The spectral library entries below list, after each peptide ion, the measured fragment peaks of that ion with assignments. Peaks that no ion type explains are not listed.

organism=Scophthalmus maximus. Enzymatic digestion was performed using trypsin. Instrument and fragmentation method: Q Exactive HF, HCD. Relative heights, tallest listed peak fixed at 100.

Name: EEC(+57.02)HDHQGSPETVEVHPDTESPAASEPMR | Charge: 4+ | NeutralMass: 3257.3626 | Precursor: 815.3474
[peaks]
110.07|49.1% "imm. H";403.21|48.2% "y3+";429.71|76.1% "y8++";459.66|26.4% "b7-H2O++";468.67|21.7% "b7++";488.17|21.8% "b8-H2O++";497.18|24.2% "b8++";531.69|81.2% "b9-H2O++";532.18|34.5% "b9-NH3++";540.69|71.2% "b9++"
619.29|60.0% "y5+";690.32|72.6% "y6+";694.31|49.8% "y13++";695.28|23.7% "b18+++";727.00|42.8% "y20+++";761.36|39.8% "y7+";801.00|21.5% "b21+++";810.85|49.5% "p-H2O++++";811.10|96.0% "p-NH3++++";811.35|100.0% "p-NH3++++ M+1"
812.38|23.9% "y15++";858.41|85.6% "y8+";945.44|33.0% "y9+";976.96|43.0% "y18++";1062.37|38.3% "b9-H2O+";1080.38|31.2% "b9+";1090.01|97.4% "y20++";1162.03|27.3% "y22++";1191.98|38.3% "b21-H2O++";1200.98|28.5% "b21++"
1387.62|73.8% "y13+"
//
Match confidence: 0.99

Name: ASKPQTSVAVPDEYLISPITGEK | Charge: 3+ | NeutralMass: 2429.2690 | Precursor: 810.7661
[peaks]
129.10|15.6% "y1-H2O+";136.08|23.8% "imm. Y";147.11|6.9% "y1+";213.09|14.3% "internal PD";342.13|29.1% "internal PDE";434.22|11.6% "y4+";435.74|5.7% "b9++";505.19|16.0% "internal PDEY";584.31|5.5% "internal PQTSVA";618.28|13.9% "internal PDEYL"
644.37|27.7% "y6+";655.83|5.6% "b13++";700.36|5.6% "b7+";731.39|100.0% "y7+";781.42|5.2% "b8-H2O+";799.43|9.4% "b8+";844.48|62.5% "y8+";870.47|19.6% "b9+";951.53|11.2% "b10-H2O+";957.57|30.1% "y9+"
969.54|49.3% "b10+";1120.63|13.6% "y10+";1310.66|7.7% "b13+";1461.75|27.6% "y13+";1473.73|5.5% "b14+"
//
Match confidence: 0.99

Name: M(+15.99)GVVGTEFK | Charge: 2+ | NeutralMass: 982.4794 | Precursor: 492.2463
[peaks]
120.08|52.4% "imm. F";129.10|80.6% "y1-H2O+";130.09|29.5% "y1-NH3+";147.11|66.3% "y1+";205.06|34.8% "b2+";294.18|35.3% "y2+";304.13|53.8% "b3+";460.25|60.8% "p-CH4SO++";581.29|64.5% "y5+";680.36|100.0% "y6+"
836.45|26.7% "y8+"
//
Match confidence: 0.99